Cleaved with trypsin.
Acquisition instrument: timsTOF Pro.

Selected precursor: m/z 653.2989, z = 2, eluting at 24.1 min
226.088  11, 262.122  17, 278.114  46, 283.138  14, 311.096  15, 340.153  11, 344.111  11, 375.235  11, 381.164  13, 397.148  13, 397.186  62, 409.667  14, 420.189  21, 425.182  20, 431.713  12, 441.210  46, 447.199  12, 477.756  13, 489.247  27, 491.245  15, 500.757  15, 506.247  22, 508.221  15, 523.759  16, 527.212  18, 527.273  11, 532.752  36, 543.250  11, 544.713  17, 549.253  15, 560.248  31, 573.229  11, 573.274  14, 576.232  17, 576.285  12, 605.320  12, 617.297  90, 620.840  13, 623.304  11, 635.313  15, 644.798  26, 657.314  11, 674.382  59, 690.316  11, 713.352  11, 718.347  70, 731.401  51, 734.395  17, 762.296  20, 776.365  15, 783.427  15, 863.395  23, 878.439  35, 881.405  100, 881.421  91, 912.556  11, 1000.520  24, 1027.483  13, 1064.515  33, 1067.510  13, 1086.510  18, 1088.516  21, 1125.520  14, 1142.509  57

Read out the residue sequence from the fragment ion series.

The neutral mass of the precursor (m/z 653.2989, 2+) is 1304.583 Da.

y ladder, read from the C-terminal end, beginning with water plus a proton (19.018):
y? 489.247: +470.229 = a gap that this step does not resolve
y? 617.297: +128.050 = Q
y? 718.347: +101.050 = T
y? 881.405: +163.058 = Y
y? 1142.509: +261.104 = tentatively F + N, order unknown
Remaining mass between the last y ion and MH+: 163.08 = Y

b series read N-terminus first; origin at a proton (1.007):
b? 278.114: +277.107 = tentatively N + Y, order unknown
b? 425.182: +147.068 = F

b 278.114 plus y 1142.509 differs from the neutral mass plus two protons by 114.03 = perhaps N, or G + G

Partial sequence: Y<gap 114.03>FYTQ<gap 470.229>.

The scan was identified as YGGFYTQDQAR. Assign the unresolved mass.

GG weighs 114.043, for the gap of 114.03.
DQAR weighs 470.224, for the gap of 470.229.
Calculated mass 1304.579 Da; observed 1304.583 Da.

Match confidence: very strong, 99%
Peak annotations:
mz,ion
278.114,b3
397.186,a4
425.182,b4
441.210,y7++
489.247,y4
543.250,y9++
617.297,y5
718.347,y6
863.395,y7-H2O
881.405,y7
1067.510,y9-H2O
1142.509,y10